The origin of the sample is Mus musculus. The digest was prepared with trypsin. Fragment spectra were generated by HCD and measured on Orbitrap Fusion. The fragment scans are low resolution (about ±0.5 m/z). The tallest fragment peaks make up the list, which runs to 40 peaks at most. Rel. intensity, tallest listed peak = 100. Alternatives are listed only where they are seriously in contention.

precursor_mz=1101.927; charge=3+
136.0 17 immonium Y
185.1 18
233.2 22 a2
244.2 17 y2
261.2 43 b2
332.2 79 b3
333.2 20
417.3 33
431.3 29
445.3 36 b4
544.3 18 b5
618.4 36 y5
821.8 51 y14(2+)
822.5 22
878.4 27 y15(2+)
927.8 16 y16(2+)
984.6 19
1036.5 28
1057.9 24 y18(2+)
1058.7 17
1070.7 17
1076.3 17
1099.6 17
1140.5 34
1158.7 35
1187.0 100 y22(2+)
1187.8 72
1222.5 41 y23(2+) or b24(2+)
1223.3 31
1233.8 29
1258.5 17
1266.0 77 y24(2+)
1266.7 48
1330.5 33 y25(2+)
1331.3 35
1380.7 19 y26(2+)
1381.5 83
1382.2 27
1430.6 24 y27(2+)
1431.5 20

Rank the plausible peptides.
FLAIVTESAGGGSFLVIPLEQTGRIEPNYPK
Match confidence: 99%

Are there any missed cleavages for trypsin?
After R24; 1 in total.

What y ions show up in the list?
y2, y5, y14, y15, y16, y18, y22, y24, y25, y26 and y27.

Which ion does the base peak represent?
The peak at m/z 1187.0 is the ion y22(2+), which here means the last 22 residues (GGGSFLVIPLEQTGRIEPNYPK), charge 2+.